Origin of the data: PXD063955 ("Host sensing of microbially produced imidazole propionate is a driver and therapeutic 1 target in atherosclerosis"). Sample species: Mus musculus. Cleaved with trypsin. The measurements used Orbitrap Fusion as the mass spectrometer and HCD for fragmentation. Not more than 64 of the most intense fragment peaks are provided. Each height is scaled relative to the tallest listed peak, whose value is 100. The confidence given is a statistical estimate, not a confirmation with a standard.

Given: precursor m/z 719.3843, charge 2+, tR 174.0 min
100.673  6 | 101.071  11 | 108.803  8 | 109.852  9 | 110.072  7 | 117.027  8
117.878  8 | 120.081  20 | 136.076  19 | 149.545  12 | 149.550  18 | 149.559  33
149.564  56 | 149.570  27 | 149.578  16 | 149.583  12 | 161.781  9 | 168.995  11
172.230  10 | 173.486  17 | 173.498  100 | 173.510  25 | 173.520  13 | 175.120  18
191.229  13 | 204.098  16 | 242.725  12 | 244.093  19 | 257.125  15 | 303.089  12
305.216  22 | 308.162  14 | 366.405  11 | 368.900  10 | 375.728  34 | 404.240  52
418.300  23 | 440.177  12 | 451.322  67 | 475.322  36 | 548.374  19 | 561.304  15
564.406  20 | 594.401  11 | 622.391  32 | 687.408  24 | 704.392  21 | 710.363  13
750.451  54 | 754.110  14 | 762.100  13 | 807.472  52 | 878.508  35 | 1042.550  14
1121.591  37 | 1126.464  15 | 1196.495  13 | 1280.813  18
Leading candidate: [TMTpro]-LGFQGAQDLAN
Match probability: 0.99
PTMs: a TMTpro tag on the N-terminus; Elemental formula: C57[13C]7H101N15[15N]2O20; Theoretical neutral mass: 1436.7584 Da; Precursor error: -3.0 ppm; Intensity explained: 29%; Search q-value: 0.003; Peptide ends: one end was not made by the enzyme
Ion assignments:
100.673  6 "?" | 101.071  11 "imm Q" | 108.803  8 "?" | 109.852  9 "?" | 110.072  7 "?" | 117.027  8 "?"
117.878  8 "?" | 120.081  20 "imm F" | 136.076  19 "?" | 149.545  12 "?" | 149.550  18 "?" | 149.559  33 "?"
149.564  56 "?" | 149.570  27 "?" | 149.578  16 "?" | 149.583  12 "?" | 161.781  9 "?" | 168.995  11 "?"
172.230  10 "?" | 173.486  17 "?" | 173.498  100 "?" | 173.510  25 "?" | 173.520  13 "?" | 175.120  18 "?"
191.229  13 "?" | 204.098  16 "y2" | 242.725  12 "?" | 244.093  19 "?" | 257.125  15 "internal QGA" | 303.089  12 "?"
305.216  22 "cleaved tag" | 308.162  14 "?" | 366.405  11 "?" | 368.900  10 "?" | 375.728  34 "?" | 404.240  52 "?"
418.300  23 "b1" | 440.177  12 "?" | 451.322  67 "?" | 475.322  36 "b2" | 548.374  19 "?" | 561.304  15 "?"
564.406  20 "?" | 594.401  11 "a3" | 622.391  32 "b3" | 687.408  24 "?" | 704.392  21 "?" | 710.363  13 "?"
750.451  54 "b4" | 754.110  14 "?" | 762.100  13 "?" | 807.472  52 "b5" | 878.508  35 "b6" | 1042.550  14 "?"
1121.591  37 "b8" | 1126.464  15 "?" | 1196.495  13 "?" | 1280.813  18 "?"